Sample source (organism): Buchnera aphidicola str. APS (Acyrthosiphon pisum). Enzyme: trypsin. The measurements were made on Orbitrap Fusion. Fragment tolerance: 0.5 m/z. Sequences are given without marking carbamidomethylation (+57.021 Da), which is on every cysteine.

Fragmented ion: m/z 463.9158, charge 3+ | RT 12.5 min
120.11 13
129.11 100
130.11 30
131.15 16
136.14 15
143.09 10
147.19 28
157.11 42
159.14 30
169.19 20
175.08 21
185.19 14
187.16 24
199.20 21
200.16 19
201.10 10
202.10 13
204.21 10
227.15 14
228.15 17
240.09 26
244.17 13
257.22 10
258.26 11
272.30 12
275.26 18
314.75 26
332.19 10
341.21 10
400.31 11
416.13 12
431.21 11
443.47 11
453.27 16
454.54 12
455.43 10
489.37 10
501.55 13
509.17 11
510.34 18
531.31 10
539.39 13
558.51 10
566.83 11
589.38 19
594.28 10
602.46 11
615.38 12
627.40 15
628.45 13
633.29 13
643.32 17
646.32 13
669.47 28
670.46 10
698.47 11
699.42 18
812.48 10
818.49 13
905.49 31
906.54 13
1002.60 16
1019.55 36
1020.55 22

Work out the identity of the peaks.
y1-H2O+ (129.11) | y1+ (147.19) | a2+ (159.14) | b2-H2O+ (169.19) | b2+ (187.16) | y2-H2O+ (257.22) | b3+ or y2-NH3+ (258.26) | y2+ (275.26) | y8++ (453.27) | y9++ (510.34) | y10++ (566.83) | y5+ (589.38) | y11++ (602.46) | y7+ (818.49) | y8+ (905.49) | y8+ isotope (906.54) | y9+ (1019.55) | y9+ isotope (1020.55)

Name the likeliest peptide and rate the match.
VSAINSNDSNIKK
Est. probability: 99%
Other candidates: none found

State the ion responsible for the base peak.
The ion y1-H2O+ accounts for m/z 129.11: the last residue (K), charge 1+ after loss of water.

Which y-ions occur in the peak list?
y1, y2, y5, y7, y8, y9, y10 and y11.

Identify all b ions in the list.
b2.

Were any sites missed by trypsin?
1: after K12.